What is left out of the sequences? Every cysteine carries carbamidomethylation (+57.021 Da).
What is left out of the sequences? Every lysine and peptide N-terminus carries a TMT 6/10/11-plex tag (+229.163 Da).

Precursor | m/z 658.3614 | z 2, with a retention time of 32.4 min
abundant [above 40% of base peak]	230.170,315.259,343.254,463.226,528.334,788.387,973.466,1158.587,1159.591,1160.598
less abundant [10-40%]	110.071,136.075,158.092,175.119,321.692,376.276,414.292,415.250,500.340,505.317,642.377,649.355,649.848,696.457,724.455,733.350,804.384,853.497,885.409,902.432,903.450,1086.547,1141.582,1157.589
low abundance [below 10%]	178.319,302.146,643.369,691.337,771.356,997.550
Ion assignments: {"y1 +R": 175.119, "y5": 463.226, "y7 +VE": 691.337, "y8 +P": 788.387, "y9 +N": 902.432, "y10 +A": 973.466, "b1 +I": 343.254, "b2 +A": 414.292, "b3 +N": 528.334, "b5 +PV": 724.455, "b6 +E": 853.497, "b8 +GS": 997.550, "y1-NH3": 158.092, "y3-NH3": 302.146, "y8-NH3": 771.356, "y9-NH3": 885.409, "a1": 315.259, "a3": 500.340, "a5": 696.457, "parent-H2O++": 649.355, "parent-NH3++": 649.848, "intact tag": 230.170}
Potential peptides: {"IANPVEGSSGR": "confident"}
Theoretical neutral mass: 1314.7095 Da | Precursor mass error: -0.9 ppm | Bond coverage: 8 of 10 | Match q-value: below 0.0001 | Taxon: Homo sapiens | Measured neutral mass: 1314.708 Da

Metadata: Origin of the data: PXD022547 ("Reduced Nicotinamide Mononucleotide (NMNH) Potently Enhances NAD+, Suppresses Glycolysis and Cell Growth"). The specimen is from Homo sapiens. Sample details: material: cultured cells. Enzymatic digestion was performed using trypsin. Acquisition: HCD on Orbitrap Fusion Lumos.